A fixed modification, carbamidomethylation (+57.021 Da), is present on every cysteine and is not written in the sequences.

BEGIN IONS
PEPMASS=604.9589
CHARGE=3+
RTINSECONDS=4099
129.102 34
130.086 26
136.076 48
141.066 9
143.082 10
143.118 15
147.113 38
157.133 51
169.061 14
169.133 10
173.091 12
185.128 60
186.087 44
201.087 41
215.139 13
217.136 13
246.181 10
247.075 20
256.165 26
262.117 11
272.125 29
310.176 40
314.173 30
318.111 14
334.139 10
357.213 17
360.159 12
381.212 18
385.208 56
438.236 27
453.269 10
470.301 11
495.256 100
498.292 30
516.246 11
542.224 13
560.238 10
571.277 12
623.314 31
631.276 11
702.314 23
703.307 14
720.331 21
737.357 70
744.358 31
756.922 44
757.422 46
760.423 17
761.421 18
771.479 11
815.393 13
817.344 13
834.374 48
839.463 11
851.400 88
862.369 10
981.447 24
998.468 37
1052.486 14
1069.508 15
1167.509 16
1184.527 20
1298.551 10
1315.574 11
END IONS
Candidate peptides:
- LAAEIMDAFNNQGGAYK | almost certain, 99%
Modifications: none; Monoisotopic mass: 1811.8512 Da; Precursor error: +2.0 ppm; Bonds covered: 15 of 16; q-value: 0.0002; Taxon: Segatella baroniae
Peak assignments:
| m/z | ion |
|---|---|
| 495.256 | y5 |
| 851.400 | y8 |
| 737.357 | y7 |
| 185.128 | b2 |
| 385.208 | b4 |
| 157.133 | a2 |
| 834.374 | y8-17 |
| 136.076 | imm. Y |
| 186.087 | internal-QG |
| 201.087 | internal-AE |
| 310.176 | y2 |
| 147.113 | y1 |
| 998.468 | y9 |
| 129.102 | y1-18 |
| 744.358 | b7 |
| 623.314 | y6 |
| 498.292 | b5 |
| 314.173 | internal-AEI |
| 272.125 | internal-AAE |
| 438.236 | y4 |
| 256.165 | b3 |
| 130.086 | y1-17 |
| 981.447 | y9-17 |
| 720.331 | y7-17 |
| 247.075 | internal-MD |
| 1184.527 | y11 |
| 381.212 | y3 |
| 357.213 | a4 |
| 1167.509 | y11-17 |
| 1069.508 | y10 |
| 1052.486 | y10-17 |
| 318.111 | internal-MDA |
| 815.393 | b8 |
| 360.159 | internal-IMD |
| 173.091 | internal-AE-28 |
| 262.117 | internal-FN |
| 1315.574 | y12 |
| 143.082 | internal-AA |
| 334.139 | internal-DAF |
| 1298.551 | y12-17 |

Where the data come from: The sample was sourced from Segatella baroniae B14. Sample details: strain: B14; material: cells; medium: M2-B. Enzyme used for proteolysis: trypsin. Instrument and fragmentation method: Q Exactive HF, HCD.